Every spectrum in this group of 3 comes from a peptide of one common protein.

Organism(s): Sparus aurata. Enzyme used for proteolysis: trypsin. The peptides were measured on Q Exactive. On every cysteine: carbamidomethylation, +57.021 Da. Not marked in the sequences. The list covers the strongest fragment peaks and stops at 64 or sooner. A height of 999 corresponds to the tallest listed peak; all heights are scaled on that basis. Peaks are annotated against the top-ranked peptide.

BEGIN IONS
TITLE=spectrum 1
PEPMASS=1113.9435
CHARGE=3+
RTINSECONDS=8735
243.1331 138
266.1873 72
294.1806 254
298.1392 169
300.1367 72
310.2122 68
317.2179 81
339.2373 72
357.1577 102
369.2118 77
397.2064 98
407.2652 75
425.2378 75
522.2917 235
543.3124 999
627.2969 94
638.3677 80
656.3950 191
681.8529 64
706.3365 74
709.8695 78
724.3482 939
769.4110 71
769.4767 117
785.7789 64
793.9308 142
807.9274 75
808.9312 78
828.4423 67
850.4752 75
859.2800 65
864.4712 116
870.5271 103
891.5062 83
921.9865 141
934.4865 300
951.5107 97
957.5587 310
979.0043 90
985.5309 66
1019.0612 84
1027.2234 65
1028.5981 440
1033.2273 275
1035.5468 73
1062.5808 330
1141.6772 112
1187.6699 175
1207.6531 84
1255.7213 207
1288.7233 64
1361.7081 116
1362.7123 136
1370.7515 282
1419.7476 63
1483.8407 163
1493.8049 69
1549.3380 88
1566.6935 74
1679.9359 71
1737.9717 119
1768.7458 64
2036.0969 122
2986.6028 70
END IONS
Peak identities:
317.22: y3
543.31: y5
656.40: y6
769.48: y7
870.53: y8
957.56: y9
1028.60: y10
1141.68: y11
1255.72: y12
1370.75: y13
1483.84: y14
1679.94: y16
2036.10: y20
1187.67: y23++
1549.34: y30++
1033.23: y30+++
243.13: b2
985.53: b19++
294.18: internal PPV
298.14: internal PEA
300.14: internal PMA
310.21: internal PVL
339.24: internal PLK
357.16: internal PMAG
397.21: internal PEAV
407.27: internal PPVL
425.24: internal PVLD
522.29: internal PPVLD
627.30: internal PVLDSD
638.37: internal PLKPMA
Ranking:
1. LEPPVLDSDPLKPMAGPVLDNLASTLLPEAVK - very strong, 99%

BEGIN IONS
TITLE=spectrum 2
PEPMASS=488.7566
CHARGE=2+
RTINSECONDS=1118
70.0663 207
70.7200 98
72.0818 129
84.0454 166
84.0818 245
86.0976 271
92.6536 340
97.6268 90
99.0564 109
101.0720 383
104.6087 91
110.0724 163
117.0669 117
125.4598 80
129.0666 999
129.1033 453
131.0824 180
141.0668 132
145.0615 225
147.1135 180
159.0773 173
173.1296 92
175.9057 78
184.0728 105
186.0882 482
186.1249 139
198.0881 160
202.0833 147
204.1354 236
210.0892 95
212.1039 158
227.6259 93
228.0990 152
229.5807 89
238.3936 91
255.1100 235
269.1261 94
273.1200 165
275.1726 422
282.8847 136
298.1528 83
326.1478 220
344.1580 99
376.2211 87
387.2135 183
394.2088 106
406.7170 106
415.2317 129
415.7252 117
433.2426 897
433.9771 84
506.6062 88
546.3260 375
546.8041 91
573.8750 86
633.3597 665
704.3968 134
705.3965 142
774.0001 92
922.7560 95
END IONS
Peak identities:
147.11: y1
204.14: y2
275.17: y3
376.22: y4
433.24: y5
546.33: y6
633.36: y7
704.40: y8
129.07: b2
186.09: b3
273.12: b4
344.16: b5
129.10: y1-H2O
186.12: y2-H2O
415.23: y5-H2O
387.21: y9-H2O++
415.73: y10-H2O++
255.11: b4-H2O
326.15: b5-H2O
101.07: a2
117.07: internal GS-CO
131.08: internal SA-CO
141.07: internal SA-H2O
145.06: internal GS
159.08: internal SA
184.07: internal GGS-H2O
202.08: internal GGS
84.08: immonium K-NH3
86.10: immonium L/I
Ranking:
1. AGGSASIGTAGK - very strong, 99%

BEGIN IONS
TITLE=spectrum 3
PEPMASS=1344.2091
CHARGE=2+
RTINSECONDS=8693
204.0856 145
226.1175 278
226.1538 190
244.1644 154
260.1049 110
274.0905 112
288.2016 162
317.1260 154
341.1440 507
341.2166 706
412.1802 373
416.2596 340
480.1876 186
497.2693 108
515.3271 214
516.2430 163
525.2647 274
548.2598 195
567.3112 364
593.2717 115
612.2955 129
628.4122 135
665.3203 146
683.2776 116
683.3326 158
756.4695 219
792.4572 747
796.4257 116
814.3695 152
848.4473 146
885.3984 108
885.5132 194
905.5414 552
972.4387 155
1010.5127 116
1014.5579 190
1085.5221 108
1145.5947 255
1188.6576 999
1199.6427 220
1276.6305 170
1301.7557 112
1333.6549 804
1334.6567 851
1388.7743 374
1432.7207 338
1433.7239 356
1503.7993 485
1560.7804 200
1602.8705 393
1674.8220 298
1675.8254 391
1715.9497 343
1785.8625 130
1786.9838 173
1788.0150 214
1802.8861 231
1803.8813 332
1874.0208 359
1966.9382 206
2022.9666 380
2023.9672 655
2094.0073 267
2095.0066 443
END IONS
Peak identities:
244.16: y2
341.22: y3
567.31: y5
792.46: y7
905.54: y8
1188.66: y11
1388.77: y13
1503.80: y14
1602.87: y15
1715.95: y16
1786.98: y17
1874.02: y18
1199.64: y23++
814.37: b8
972.44: b10
1085.52: b11
226.15: y2-H2O
683.28: b7-H2O
341.14: internal PQD
412.18: internal PQDA
525.26: internal PQDAL
612.30: internal PQDALS
Ranking:
1. SAMPQDALSALVDSLPADIPKPEPPK - strong, 90%
Another precursor seems to contribute: YGMQLAGYQNQVGMMEEQLVQLR (2+, m/z 1343.65): y2 288.20, y3 416.26, b4 480.19, y4 515.33, b5 593.27, y5 628.41, y6 756.47, y7 885.51, y8 1014.56, y9 1145.59, y10 1276.63, y11 1333.65, y12 1432.72, y13 1560.78, y14 1674.82, y15 1802.89, y17 2022.97, y18 2094.01

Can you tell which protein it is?
Calpastatin (cast, A0A671UB59).

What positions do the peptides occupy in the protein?
AGGSASIGTAGK (77-88), SAMPQDALSALVDSLPADIPKPEPPK (380-405), LEPPVLDSDPLKPMAGPVLDNLASTLLPEAVK (984-1015).

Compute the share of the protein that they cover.
A total of 70 of 1064 residues (7%).